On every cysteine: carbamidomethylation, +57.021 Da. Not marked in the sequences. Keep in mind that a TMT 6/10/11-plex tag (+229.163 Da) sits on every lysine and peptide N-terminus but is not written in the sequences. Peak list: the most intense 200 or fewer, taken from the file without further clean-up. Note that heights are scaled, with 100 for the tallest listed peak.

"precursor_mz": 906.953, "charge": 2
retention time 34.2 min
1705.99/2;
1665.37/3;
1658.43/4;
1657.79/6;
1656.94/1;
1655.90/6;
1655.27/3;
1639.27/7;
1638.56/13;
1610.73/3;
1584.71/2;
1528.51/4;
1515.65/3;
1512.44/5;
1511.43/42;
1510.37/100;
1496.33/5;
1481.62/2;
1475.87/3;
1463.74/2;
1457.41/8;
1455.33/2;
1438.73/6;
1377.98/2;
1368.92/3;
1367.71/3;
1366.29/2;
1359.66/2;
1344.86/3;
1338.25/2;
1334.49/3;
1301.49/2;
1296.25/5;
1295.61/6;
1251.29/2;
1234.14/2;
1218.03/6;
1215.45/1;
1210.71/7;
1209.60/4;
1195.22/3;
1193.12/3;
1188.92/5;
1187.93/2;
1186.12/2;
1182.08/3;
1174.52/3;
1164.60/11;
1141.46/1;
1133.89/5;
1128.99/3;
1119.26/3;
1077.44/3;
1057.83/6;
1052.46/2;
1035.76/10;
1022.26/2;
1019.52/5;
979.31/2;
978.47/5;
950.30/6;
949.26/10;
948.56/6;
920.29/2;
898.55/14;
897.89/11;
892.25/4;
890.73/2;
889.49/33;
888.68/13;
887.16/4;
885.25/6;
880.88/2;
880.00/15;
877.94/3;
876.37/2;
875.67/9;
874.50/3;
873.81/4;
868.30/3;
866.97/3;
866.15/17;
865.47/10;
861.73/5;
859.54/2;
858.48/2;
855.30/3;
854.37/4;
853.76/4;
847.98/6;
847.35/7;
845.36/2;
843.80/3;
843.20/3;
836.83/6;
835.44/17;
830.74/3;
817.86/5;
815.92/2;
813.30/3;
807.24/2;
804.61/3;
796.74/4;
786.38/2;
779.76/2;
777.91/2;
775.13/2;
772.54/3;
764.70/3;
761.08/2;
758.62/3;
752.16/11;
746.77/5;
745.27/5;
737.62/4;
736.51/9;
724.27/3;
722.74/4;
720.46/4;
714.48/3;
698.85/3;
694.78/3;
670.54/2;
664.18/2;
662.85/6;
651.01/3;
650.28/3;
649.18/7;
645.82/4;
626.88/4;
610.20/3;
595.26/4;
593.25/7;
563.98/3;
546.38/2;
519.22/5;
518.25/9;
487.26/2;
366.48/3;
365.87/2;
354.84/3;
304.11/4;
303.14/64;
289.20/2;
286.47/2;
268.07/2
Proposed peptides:
#1 SGSGMSVISSSSVDQR (99%)
Mods: only the fixed ones; Elemental formula: C69[13C]4H126N21[15N]O29S; Calculated monoisotopic mass: 1811.8886 Da; Share of listed intensity explained: 22%; Bond coverage: 9 of 15; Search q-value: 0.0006; Source protein: Intersectin-1 (Itsn1, Q9Z0R4); Taxon: Mus musculus; Residues the ladder does not order: S1-G4, S12-D14
Peak assignments: 289.20 [a1] | 303.14 [y2] | 518.25 [b4] | 736.51 [b6] | 737.62 [b6 M+1] | 835.44 [b7] | 847.35 [y8-H2O] | 865.47 [y8] | 897.89 [precursor-H2O²⁺] | 948.56 [b8] | 978.47 [y9] | 979.31 [y9 M+1] | 1035.76 [b9] | 1164.60 [y11] | 1209.60 [b11] | 1295.61 [y12] | 1638.56 [b15]

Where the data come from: The study's record names Homo sapiens and Mus musculus. The digestion used trypsin. How were the ions fragmented? By CID. MS2 resolution: low (0.5 m/z tolerance).